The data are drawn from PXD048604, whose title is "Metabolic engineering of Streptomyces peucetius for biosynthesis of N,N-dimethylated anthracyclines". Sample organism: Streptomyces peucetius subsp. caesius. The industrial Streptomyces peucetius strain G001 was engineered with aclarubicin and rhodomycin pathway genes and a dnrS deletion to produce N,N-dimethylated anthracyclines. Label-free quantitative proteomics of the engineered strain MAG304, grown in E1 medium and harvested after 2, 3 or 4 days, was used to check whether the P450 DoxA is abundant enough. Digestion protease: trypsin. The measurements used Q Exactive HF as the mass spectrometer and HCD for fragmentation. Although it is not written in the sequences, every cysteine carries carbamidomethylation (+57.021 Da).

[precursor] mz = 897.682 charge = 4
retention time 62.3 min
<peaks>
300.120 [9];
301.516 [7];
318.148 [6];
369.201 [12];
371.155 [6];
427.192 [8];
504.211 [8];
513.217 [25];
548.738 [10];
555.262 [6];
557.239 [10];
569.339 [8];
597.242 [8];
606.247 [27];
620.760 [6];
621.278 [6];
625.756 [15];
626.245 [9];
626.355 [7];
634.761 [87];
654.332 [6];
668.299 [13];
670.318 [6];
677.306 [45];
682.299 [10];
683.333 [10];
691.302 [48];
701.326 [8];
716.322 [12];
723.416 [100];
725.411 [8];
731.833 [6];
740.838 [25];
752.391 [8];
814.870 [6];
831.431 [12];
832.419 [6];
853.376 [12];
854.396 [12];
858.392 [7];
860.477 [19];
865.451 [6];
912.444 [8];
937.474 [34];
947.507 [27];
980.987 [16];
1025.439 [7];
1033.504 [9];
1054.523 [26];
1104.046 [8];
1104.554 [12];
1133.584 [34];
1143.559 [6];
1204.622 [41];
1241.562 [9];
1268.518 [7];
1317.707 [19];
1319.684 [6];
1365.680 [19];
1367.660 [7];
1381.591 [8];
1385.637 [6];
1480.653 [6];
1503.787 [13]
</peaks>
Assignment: EVDRSEHGDADGLVFSPDSAWIAWSHPGPSPLR, probability 50%; alternatively EVDRSEHGDADGLVFSPDSAWLAWSHPGPSPLR, probability 50%
I/L variants: identical fragment masses.
Explained peaks for the first candidate:
569.339: y5
626.355: y6
723.416: y7
860.477: y8
947.507: y9
1133.584: y10
1204.622: y11
1317.707: y12
1503.787: y13
752.391: y13^2+
831.431: y15^2+
937.474: y17^2+
980.987: y18^2+
654.332: y18^3+
1054.523: y19^2+
1104.046: y20^2+
912.444: y26^3+
716.322: b6
853.376: b7
427.192: b7^2+
1025.439: b9
513.217: b9^2+
548.738: b10^2+
606.247: b11^2+
1268.518: b12
634.761: b12^2+
1381.591: b13
691.302: b13^2+
1480.653: b14
740.838: b14^2+
504.211: b9-H2O^2+
597.242: b11-H2O^2+
625.756: b12-H2O^2+
626.245: b12-NH3^2+
682.299: b13-H2O^2+
731.833: b14-H2O^2+
300.120: internal SPD
371.155: internal PDSA
557.239: internal PDSAW
670.318: internal PDSAWI
1104.554: y20^2+ 13C